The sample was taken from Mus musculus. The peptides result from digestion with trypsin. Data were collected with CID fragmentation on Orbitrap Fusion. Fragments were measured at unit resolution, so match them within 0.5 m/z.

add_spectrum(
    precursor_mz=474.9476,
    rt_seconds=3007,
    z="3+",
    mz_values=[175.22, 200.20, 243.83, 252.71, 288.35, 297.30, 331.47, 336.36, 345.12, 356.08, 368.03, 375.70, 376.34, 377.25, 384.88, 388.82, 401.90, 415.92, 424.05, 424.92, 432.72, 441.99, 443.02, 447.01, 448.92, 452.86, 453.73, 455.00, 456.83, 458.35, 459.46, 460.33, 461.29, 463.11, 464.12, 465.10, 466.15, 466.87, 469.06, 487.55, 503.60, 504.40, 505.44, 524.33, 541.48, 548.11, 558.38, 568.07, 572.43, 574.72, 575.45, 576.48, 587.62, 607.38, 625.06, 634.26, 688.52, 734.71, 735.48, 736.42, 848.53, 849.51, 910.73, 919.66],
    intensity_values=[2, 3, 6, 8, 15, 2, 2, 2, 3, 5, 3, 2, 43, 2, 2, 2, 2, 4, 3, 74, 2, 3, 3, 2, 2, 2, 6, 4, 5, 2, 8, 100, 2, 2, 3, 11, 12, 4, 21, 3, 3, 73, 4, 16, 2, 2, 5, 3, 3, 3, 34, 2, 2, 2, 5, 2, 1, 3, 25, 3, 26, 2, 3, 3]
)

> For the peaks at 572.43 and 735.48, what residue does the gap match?
Observed difference: 163.05. Matching residue: tyrosine (Y). Residue mass: 163.06.

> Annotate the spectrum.
ion	m/z
y1	376.34
y2	504.40
y2^2	252.71
y3	575.45
y3^2	288.35
y4	688.52
b4	572.43
b5	735.48
b6	848.53
b6^2	424.92
b7	919.66
b7^2	460.33
b8^2	524.33
y3-17	558.38
p-18^3	469.06
y1+i	377.25
y2+i	505.44
y3+i	576.48
b5+i	736.42
b6+i	849.51

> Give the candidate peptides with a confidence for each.
[TMT6plex]-EAAAYIAQK[TMT6plex]
Confidence: firm, 98%
Lower-ranked matches: none

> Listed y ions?
y1, y2, y3 and y4.

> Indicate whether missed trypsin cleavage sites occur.
Missed cleavages: none.

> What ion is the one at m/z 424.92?
m/z 424.92 is labelled b6^2, which refers to the first 6 residues (EAAAYI), charge 2+.